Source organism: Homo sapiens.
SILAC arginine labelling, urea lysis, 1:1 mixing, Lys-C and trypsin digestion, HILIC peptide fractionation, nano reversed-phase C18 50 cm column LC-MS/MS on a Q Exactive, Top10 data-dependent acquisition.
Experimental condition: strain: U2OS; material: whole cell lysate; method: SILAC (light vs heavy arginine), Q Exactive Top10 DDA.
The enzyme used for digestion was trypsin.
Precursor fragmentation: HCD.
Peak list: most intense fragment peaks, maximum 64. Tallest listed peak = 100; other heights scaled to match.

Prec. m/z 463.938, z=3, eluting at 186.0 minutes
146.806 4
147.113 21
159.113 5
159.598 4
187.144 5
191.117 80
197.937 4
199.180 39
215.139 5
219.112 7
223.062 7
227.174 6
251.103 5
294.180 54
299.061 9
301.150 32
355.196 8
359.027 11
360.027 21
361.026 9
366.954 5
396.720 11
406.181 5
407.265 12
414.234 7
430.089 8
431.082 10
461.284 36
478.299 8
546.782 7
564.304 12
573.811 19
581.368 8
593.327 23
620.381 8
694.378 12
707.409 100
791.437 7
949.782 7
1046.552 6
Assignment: IITLTGPTN[Deamidated]AIFK, probability 0.99
PTMs: deamidation on N9 | Formula: C65H108N14O19 | Explained intensity: 32% | Protein match: Poly(rC)-binding protein 1 (PCBP1, Q15365) | Location: 58-70 | Neutral mass: 1388.792 Da | Order not shown by the fragments: T3-G6
Matched peaks:
147.113  y1
199.180  a2
227.174  b2
294.180  y2
407.265  y3
478.299  y4
573.811  y11-17^2+
581.368  b6-18
593.327  y5
694.378  y6
791.437  y7